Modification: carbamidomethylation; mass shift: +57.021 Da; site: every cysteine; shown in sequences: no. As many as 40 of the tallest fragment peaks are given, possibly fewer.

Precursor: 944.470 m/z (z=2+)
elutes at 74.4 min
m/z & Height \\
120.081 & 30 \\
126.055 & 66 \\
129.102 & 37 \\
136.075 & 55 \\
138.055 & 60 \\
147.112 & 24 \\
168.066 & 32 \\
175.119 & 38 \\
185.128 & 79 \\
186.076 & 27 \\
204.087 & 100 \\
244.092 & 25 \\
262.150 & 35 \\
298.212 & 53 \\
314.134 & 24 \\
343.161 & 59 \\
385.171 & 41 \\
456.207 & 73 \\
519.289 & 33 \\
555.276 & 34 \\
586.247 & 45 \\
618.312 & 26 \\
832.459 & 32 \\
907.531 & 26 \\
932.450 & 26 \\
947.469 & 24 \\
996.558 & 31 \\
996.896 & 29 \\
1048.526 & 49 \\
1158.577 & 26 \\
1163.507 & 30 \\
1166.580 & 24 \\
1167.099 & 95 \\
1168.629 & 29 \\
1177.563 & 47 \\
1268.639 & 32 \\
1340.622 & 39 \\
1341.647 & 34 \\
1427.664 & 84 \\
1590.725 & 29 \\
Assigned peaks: 175.119 = y1+, 262.150 = y2+, 519.289 = y4+, 1048.526 = y9+, 1177.563 = y10+, 1340.622 = y11+, 1427.664 = y12+, 1590.725 = y13+, 185.128 = b2+, 298.212 = b3+, 136.075 = imm(Y)
Best match: IALYSYETDEAIKESR [near certain, 99%]
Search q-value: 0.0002; Protein match: glutathione transferase (GSTs2, A0A077D0C3); Protein positions: 103-118; Taxon: Tenebrio molitor; Neutral mass: 1886.925 Da; Order not shown by the fragments: I1-A2, T8-I12, K13-E14

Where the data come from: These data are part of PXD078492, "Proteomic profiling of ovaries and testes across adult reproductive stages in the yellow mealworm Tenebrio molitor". Organism(s): Tenebrio molitor. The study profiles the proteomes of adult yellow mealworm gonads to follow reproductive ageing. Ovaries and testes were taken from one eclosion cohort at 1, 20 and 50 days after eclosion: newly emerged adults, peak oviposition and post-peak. Sample details: material: ovary; time: 1 days post-eclosion. Proteins were proteolysed with trypsin. Instrument = Q Exactive HF; fragmentation = HCD.